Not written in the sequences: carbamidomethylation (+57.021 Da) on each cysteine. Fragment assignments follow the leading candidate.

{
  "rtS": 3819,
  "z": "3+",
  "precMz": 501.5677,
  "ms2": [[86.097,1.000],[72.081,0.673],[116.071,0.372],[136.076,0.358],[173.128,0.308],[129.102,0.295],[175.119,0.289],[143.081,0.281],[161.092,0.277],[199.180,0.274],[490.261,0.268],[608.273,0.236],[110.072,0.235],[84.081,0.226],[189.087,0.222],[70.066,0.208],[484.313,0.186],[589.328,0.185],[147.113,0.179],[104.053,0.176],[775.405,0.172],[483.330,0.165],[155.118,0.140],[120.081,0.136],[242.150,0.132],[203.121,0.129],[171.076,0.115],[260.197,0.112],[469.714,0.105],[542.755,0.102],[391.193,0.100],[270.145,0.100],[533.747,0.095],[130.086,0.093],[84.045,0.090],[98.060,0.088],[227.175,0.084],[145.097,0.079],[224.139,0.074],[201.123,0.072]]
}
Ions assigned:
* 175.119 = y1
* 391.193 = y3
* 490.261 = y4
* 589.328 = y5
* 542.755 = y9 2+
* 608.273 = y10 2+
* 189.087 = b2
* 533.747 = y9-H2O 2+
* 171.076 = b2-H2O
* 270.145 = b3-H2O
* 161.092 = a2
* 72.081 = imm(V)
* 84.045 = imm(E-H2O)
* 104.053 = imm(M)
* 110.072 = imm(H)
Hits:
1) STVMEDNHVVSER: 99%
Monoisotopic mass: 1501.6831 Da
Precursor mass error: -1.2 ppm
Precursor neutral mass: 1501.681 Da
Order taken from the database: S1-T2, E5-H8, S11-E12

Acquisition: Species: Trichoplax sp. H2. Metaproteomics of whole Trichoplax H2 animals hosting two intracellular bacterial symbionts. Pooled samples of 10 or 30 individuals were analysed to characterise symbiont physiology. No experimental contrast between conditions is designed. Conditions of this sample: material: whole animals. Protease: trypsin. MS2 spectra: HCD, acquired on Q Exactive.